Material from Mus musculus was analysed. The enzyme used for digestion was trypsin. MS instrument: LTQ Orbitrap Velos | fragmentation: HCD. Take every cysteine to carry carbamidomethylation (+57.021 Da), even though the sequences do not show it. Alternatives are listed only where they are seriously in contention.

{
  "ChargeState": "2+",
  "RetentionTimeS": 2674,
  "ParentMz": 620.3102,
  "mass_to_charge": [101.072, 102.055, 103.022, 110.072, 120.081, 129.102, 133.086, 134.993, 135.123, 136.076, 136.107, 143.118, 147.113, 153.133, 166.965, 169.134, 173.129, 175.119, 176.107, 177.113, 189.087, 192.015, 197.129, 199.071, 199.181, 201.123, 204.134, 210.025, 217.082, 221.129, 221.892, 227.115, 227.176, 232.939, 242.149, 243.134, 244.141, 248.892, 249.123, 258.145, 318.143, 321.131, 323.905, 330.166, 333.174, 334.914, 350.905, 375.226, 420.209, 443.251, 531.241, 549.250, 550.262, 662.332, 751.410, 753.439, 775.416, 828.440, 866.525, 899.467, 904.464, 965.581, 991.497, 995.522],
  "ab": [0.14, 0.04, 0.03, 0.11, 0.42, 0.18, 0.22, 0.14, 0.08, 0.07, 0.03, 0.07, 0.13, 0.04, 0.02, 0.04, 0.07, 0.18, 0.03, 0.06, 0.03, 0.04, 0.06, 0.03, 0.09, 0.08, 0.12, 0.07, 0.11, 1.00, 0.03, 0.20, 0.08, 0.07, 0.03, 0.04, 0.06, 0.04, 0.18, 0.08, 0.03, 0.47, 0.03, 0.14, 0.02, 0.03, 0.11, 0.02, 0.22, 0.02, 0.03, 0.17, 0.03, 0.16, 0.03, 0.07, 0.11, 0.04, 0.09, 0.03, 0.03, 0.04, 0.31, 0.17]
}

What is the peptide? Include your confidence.
TFSELIESEGK [0.99]

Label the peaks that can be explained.
imm. E = 102.055, imm. F = 120.081, y1-18 = 129.102, y1 = 147.113, internal SE-28 = 189.087, internal SE-18 = 199.071, internal LI-28 = 199.181, y2 = 204.134, internal SE = 217.082, a2 = 221.129, internal LI = 227.176, internal EL = 243.134, b2 = 249.123, b3-18 = 318.143, internal SEL = 330.166, y3 = 333.174, y4 = 420.209, internal SELI = 443.251, y5-18 = 531.241, y5 = 549.250, y6 = 662.332, y7 = 775.416, y8 = 904.464, y9 = 991.497

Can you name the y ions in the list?
y1, y2, y3, y4, y5, y6, y7, y8 and y9.

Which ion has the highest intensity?
m/z 221.129 is assigned as a2, that is, the first 2 residues (TF), charge 1+, minus CO.